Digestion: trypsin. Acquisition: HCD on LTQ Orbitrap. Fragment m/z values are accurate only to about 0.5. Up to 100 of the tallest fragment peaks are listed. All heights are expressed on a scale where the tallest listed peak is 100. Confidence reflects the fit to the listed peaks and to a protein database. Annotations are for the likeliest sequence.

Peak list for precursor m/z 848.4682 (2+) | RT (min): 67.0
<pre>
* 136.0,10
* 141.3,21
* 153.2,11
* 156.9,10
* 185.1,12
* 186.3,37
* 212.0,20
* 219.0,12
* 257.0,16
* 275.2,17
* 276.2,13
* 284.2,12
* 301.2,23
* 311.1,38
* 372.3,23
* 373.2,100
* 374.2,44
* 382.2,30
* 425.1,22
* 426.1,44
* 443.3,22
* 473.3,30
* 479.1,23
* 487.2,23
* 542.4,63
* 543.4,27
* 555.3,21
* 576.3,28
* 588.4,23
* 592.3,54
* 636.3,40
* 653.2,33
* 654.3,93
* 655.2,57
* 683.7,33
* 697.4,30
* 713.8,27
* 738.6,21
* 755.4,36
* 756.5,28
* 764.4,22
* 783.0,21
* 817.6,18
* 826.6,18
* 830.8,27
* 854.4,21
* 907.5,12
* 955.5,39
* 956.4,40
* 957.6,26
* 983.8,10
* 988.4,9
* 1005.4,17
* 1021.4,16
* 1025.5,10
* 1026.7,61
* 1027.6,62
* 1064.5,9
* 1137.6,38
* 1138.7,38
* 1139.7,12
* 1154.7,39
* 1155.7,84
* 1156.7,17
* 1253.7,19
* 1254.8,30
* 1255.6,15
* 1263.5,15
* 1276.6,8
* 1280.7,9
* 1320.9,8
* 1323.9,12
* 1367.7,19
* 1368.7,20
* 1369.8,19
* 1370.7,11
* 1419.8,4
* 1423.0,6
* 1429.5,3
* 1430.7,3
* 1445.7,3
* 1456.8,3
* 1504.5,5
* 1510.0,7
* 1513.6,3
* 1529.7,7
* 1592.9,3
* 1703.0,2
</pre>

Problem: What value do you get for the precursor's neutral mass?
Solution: Neutral mass: 1694.922 Da; formula: (m/z − 1.00728) × 2.

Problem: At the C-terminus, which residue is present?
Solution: Lysine, i.e. K.

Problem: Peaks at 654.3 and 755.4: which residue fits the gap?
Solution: The separation is 101.1, consistent with threonine (T) at residue mass 101.0.

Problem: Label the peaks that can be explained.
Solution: y3 373.2 | y6 654.3 | y7 755.4 | y8 854.4 | y9 955.5 | y10 1026.7 | y11 1154.7 | y12 1253.7 | y13 1367.7 | b5 443.3 | b6 542.4 | y6-H2O 636.3 | y11-NH3 1137.6 | b4-H2O 311.1 | b5-H2O 425.1 | b5-NH3 426.1 | b7-NH3 653.2 | b11-NH3 1025.5 | a4 301.2 | b6 13C 543.4 | y13 13C 1368.7

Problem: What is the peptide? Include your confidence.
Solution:
1. AASVNVQATVTPALPEK 99%